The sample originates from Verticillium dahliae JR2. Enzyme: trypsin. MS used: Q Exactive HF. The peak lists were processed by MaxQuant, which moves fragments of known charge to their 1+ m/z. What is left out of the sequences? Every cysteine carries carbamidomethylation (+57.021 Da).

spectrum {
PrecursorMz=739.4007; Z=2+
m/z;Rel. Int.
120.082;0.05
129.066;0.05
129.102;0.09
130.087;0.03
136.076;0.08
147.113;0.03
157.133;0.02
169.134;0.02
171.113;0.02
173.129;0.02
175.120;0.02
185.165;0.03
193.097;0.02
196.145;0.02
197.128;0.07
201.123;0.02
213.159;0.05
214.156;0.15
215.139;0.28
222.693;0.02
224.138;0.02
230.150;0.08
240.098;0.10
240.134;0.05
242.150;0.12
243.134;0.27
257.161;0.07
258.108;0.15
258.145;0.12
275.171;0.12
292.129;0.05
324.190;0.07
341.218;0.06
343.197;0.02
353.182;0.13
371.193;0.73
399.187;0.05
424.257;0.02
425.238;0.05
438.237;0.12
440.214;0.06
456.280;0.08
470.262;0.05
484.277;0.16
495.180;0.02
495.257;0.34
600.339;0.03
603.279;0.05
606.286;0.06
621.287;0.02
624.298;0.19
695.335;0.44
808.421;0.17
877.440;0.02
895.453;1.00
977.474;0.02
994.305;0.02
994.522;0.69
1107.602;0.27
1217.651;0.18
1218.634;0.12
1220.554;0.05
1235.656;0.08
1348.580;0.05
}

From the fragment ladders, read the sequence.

Since the precursor at m/z 739.4007 has charge 2+, its neutral mass is 1476.787 Da.

y ladder from the C-terminus, baseline water + proton = 19.018:
y1 147.113: +128.095 = K
y2 275.171: +128.058 = Q
y3 438.237: +163.066 = Y
y4 495.257: +57.020 = G
y5 624.298: +129.041 = E
y6 695.335: +71.037 = A
y7 808.421: +113.086 = L/I
y8 895.453: +87.032 = S
y9 994.522: +99.069 = V
y10 1107.602: +113.080 = L/I
y11 1235.656: +128.054 = Q
The last y ion falls 242.14 short of MH+, which corresponds to a gap, perhaps E + L/I, or K + N

b series, N-terminal end first, starting from the mass of a proton (1.007):
b2 243.134: +242.127 = a gap, perhaps E + L/I, or K + N
b3 371.193: +128.059 = Q
b4 484.277: +113.084 = L/I

That gives [242.127 Da]QLVSLAEGYQK; these steps do not settle the rest. L is written for L/I.

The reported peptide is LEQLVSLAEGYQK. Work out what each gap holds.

Gap 242.127 -> LE (242.127)
Its calculated mass is 1476.782 Da, and the precursor gives 1476.787.

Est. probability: 99%
Labelled peaks: 147.11 y1; 275.17 y2; 438.24 y3; 495.26 y4; 624.30 y5; 695.34 y6; 808.42 y7; 895.45 y8; 994.52 y9; 1107.60 y10; 1235.66 y11; 243.13 b2; 371.19 b3; 484.28 b4; 129.10 y1-H2O; 130.09 y1-NH3; 257.16 y2-H2O; 258.15 y2-NH3; 606.29 y5-H2O; 877.44 y8-H2O; 1217.65 y11-H2O; 1218.63 y11-NH3; 353.18 b3-H2O; 215.14 a2; 343.20 a3; 456.28 a4; 173.13 int SL-CO; 185.17 int LV-CO; 201.12 int SL; 213.16 int LV; 214.16 int QL-CO; 240.10 int EQ-H2O; 242.15 int QL; 258.11 int EQ; 292.13 int YQ; 341.22 int QLV; 470.26 int EQLV; 136.08 immonium Y